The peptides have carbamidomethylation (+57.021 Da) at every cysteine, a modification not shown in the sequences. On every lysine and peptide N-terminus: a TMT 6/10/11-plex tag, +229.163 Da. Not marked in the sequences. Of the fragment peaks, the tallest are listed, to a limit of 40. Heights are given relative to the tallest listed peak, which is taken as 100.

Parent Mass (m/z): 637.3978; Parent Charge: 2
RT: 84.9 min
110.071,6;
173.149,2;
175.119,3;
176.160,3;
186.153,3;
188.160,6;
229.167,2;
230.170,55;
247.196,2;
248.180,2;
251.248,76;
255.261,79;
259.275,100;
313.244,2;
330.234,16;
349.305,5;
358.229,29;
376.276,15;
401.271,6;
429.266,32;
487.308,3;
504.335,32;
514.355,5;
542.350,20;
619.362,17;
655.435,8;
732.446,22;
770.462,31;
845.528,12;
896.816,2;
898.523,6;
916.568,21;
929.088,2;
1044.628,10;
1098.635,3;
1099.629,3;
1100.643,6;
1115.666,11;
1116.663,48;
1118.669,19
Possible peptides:
* QAILDQK - possible
* QALIDQK - possible
These differ only by I and L, which have the same mass.
Precursor neutral mass: 1272.781 Da
Matched peaks (top candidate): 230.170 -> tag ion, 330.234 -> a(1), 358.229 -> b(1), 376.276 -> y(1), 401.271 -> a(2), 429.266 -> b(2), 487.308 -> y(2)-NH3, 504.335 -> y(2), 514.355 -> a(3), 542.350 -> b(3), 619.362 -> y(3), 655.435 -> b(4), 732.446 -> y(4), 770.462 -> b(5), 845.528 -> y(5), 898.523 -> b(6), 916.568 -> y(6)

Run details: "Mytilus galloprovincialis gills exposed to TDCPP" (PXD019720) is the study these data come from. The sample was prepared from Mytilus galloprovincialis. The sample: run type: fraction series; material: gills; mixed conditions: control, solvent control (acetone) and TDCPP 10 µg/L at 7 and 28 days; extract: high pH reversed-phase peptide fraction; fraction: fraction 5. Protease for the digest: trypsin. Recorded on LTQ Orbitrap Elite.